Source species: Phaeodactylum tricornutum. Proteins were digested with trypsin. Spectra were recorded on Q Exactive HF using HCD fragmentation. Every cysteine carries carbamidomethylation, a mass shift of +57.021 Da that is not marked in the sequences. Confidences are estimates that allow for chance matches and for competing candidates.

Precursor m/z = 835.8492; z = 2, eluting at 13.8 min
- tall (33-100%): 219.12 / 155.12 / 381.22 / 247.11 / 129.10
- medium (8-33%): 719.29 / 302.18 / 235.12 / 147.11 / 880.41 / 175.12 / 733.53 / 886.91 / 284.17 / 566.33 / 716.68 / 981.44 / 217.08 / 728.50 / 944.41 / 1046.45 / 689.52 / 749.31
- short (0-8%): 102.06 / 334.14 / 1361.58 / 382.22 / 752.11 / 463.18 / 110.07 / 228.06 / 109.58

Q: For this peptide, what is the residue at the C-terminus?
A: Lysine (K).

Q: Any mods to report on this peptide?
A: Yes, this peptide carries oxidation on M1 and oxidation on M8.

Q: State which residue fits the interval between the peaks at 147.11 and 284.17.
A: For a gap of 137.06, the match is histidine (H), with residue mass 137.06.

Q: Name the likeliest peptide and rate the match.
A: M[+15.9949]VSEYTGM[+15.9949]ACQPHK
Match confidence: very high

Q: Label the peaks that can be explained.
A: 147.11 [y1]; 284.17 [y2]; 381.22 [y3]; 944.41 [y8]; 247.11 [b2]; 334.14 [b3]; 463.18 [b4]; 129.10 [y1-H2O]; 880.41 [y8-CH4SO]; 219.12 [a2]; 217.08 [int SE]; 235.12 [int PH]; 102.06 [immonium E]; 110.07 [immonium H]

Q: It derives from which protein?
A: 2-isopropylmalate synthase (PTTT1_LOCUS46617, A0A8J9SG73), residues 374 to 387.